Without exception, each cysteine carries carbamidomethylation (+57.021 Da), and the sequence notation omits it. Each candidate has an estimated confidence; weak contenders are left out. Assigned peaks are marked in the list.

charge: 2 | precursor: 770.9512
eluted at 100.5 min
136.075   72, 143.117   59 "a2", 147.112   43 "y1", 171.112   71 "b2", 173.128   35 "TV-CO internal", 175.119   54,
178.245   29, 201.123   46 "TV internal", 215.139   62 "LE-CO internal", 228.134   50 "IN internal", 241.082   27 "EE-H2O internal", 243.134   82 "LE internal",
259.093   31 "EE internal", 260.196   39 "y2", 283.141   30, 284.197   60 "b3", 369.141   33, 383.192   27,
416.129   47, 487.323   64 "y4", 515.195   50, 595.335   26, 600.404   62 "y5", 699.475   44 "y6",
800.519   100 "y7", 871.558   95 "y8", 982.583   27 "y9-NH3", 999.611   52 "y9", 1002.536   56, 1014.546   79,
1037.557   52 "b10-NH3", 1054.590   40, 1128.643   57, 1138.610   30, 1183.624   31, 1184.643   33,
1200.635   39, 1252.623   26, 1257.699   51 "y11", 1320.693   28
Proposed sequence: GLLEEQATVINILK
Assignment confidence: almost certain, 99%
Mods: none | Molecular formula: C69H121N17O22 | Precursor mass error: +0.4 ppm | Bonds covered: 10 of 13 | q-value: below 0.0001 | Observed mass: 1539.888 Da | Order not fixed by the main ion series: G1-L2, N11-I12

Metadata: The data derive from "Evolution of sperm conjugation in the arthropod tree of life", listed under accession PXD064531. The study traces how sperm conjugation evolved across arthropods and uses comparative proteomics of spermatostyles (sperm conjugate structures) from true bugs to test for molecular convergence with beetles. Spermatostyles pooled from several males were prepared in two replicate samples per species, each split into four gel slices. Peptides were produced with trypsin as the protease. The data come from Orbitrap Fusion Lumos.